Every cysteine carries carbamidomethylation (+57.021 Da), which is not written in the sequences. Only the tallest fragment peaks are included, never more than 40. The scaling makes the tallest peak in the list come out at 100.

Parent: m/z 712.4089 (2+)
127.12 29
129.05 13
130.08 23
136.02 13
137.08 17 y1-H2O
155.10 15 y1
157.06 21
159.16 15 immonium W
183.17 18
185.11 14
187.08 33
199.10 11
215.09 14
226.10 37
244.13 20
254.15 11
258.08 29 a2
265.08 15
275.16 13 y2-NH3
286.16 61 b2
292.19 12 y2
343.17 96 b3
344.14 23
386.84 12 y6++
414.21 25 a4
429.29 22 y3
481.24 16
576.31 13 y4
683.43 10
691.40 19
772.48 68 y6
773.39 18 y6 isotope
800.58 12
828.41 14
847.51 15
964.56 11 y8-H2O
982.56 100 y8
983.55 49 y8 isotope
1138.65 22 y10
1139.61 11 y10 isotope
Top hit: VWGVPIPVFHHK[Label:13C(6)15N(2)]
Posterior probability: 99%
Molecular formula: C65[13C]6H102N16[15N]2O13
Organism: Homo sapiens
Order not fixed by the main ion series: V1-W2, P5-I6, P7-V8

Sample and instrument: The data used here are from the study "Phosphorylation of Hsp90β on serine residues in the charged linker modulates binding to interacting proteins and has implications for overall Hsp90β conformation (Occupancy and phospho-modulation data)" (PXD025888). The sample comes from Homo sapiens. The mass spectrometer used for acquisition was Orbitrap Fusion. Fragment tolerance: 0.5 m/z.